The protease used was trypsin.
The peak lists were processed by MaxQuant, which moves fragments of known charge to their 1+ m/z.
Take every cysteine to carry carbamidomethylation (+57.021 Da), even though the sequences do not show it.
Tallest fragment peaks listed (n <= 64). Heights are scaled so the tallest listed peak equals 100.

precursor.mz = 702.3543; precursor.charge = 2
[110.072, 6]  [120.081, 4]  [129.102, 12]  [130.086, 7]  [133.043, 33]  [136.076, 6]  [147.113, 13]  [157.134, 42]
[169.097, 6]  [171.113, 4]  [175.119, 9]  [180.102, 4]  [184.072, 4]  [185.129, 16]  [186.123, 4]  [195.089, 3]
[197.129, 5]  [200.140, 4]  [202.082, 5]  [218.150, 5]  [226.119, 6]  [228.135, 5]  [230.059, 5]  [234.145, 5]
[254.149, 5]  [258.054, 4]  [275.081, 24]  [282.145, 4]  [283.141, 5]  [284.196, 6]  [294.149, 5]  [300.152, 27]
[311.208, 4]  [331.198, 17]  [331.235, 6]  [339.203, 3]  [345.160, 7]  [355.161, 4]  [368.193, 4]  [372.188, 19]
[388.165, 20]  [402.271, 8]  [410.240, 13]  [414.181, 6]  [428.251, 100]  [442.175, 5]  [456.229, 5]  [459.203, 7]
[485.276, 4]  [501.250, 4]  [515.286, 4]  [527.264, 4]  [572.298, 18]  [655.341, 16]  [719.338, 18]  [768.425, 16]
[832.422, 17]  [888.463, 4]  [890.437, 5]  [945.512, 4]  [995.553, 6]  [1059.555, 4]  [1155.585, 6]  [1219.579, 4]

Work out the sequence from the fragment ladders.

The precursor has m/z 702.3543 and charge 2+, which gives a neutral mass of 1402.694 Da.

In the y series, reading runs from the C-terminus and begins at water plus a proton (19.018):
y1 147.113: +128.095 = K
y2 234.145: +87.032 = S
y3 331.198: +97.053 = P
y4 428.251: +97.053 = P
y5 515.286: +87.035 = S
y7 719.338: +204.052 = perhaps G + M(+15.99) (order unknown)
y8 832.422: +113.084 = L/I
y9 945.512: +113.090 = L/I
y10 1059.555: +114.043 = N
y11 1219.579: +160.024 = C(+57.02)
Last y ion to MH+: 184.12 = perhaps A + L/I (order unknown)

b-ion series, N-terminus onward, starting at 1.007 (a proton):
b2 185.129: +184.122 = perhaps A + L/I (order unknown)
b3 345.160: +160.031 = C(+57.02)
b4 459.203: +114.043 = N

Result: [gap 184.122]CNLL[gap 204.052]SPPSK, incomplete where a mass is shown. Each L may be isoleucine.

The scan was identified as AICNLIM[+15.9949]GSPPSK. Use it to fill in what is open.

AI accounts for the 184.122 gap (calc. 184.121).
M[+15.9949]G accounts for the 204.052 gap (calc. 204.057).
Total: 1402.695 Da calculated, 1402.694 Da from the precursor.

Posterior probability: 99%
Fragment assignments: y1 (147.11); y2 (234.15); y3 (331.20); y4 (428.25); y5 (515.29); y7 (719.34); y8 (832.42); y9 (945.51); y10 (1059.56); y11 (1219.58); b2 (185.13); b3 (345.16); b4 (459.20); y1-H2O (129.10); y1-NH3 (130.09); y4-H2O (410.24); y7-CH4SO (655.34); y8-CH4SO (768.43); y10-CH4SO (995.55); y11-CH4SO (1155.59); b4-NH3 (442.18); a2 (157.13); NL-CO internal (200.14); NL internal (228.14); CN internal (275.08); SPP internal (282.15); ICN internal (388.17); ICNL internal (501.25); C(cam) immonium (133.04)